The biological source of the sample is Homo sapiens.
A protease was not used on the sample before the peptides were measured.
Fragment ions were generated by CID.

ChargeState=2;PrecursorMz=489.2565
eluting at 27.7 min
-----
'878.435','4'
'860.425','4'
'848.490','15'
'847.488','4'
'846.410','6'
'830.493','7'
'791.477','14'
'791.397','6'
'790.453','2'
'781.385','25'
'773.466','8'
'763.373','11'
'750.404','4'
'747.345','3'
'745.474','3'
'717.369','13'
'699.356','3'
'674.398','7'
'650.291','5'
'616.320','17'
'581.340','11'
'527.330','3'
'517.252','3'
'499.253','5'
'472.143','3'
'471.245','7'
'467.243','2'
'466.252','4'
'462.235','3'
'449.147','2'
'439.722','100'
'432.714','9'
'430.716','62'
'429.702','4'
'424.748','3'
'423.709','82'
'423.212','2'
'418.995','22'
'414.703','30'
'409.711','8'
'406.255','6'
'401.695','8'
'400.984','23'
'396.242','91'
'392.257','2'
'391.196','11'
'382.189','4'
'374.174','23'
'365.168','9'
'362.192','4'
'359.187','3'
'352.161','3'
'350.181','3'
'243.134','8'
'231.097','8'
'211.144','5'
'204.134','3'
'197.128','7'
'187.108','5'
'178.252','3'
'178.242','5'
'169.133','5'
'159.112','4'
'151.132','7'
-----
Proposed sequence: VPGPQHTEL [99%]
Elemental formula: C43H68N12O14
Monoisotopic mass: 976.4978 Da
Explained intensity: 54%
Protein: StAR-related lipid transfer protein 8 (STARD8, Q92502)
Protein positions: 841-849
Species: Homo sapiens
Observed mass: 976.498 Da
Identified fragments: 169.133: a2, 197.128: b2, 231.097: internal-TE, 243.134: y2-H2O, 350.181: b7-H2O²⁺, 359.187: b7²⁺, 362.192: y3, 382.189: y7-H2O²⁺, 391.196: y7²⁺, 414.703: b8-H2O²⁺, 423.709: b8²⁺, 430.716: y8-H2O²⁺, 439.722: y8²⁺, 462.235: b5-NH3, 499.253: y4, 517.252: internal-PGPQH, 616.320: b6, 699.356: b7-H2O, 717.369: b7, 763.373: y7-H2O, 781.385: y7, 846.410: b8, 860.425: y8-H2O, 878.435: y8
Likely also present: RVSAIFVGK (2+), giving 204.134: y2, 527.330: b5, 674.398: b6, 773.466: b7, 830.493: b8